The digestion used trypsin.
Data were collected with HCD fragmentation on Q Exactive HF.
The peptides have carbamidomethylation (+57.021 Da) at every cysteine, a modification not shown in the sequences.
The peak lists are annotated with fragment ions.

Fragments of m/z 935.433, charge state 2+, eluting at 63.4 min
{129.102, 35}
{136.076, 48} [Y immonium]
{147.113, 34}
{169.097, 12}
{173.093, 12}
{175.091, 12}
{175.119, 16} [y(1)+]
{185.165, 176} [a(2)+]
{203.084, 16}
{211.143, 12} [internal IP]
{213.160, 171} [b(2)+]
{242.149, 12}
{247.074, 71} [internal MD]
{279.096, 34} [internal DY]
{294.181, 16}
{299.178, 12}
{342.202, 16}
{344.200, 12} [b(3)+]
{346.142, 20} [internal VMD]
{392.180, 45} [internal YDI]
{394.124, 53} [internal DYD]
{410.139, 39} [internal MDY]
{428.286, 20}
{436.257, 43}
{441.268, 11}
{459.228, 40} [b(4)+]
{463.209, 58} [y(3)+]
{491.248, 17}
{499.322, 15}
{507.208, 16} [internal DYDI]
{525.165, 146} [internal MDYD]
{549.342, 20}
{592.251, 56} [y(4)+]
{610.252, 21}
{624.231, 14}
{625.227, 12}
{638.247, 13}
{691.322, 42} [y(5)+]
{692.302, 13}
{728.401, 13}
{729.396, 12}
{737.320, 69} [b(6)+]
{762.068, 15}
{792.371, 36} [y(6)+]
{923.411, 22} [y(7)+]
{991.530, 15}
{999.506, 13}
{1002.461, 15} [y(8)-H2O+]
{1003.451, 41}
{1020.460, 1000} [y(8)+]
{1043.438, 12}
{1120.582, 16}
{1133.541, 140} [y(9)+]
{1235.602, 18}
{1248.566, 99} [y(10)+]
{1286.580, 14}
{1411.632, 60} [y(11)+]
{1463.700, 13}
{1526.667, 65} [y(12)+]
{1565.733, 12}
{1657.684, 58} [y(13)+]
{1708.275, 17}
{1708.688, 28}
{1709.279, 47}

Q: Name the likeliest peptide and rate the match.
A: IVMDYDIPMTVEQCR
Conf.: 99%

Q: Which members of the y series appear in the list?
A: y1, y3, y4, y5, y6, y7, y8, y9, y10, y11, y12 and y13.

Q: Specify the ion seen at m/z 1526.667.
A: Identity of m/z 1526.667: y(12)+ - the last 12 residues (DYDIPMTVEQCR), charge 1+.

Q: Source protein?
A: NADH dehydrogenase [ubiquinone] 1 alpha subcomplex subunit 6 (ND-B14, Q7JZK1), residues 43 to 57.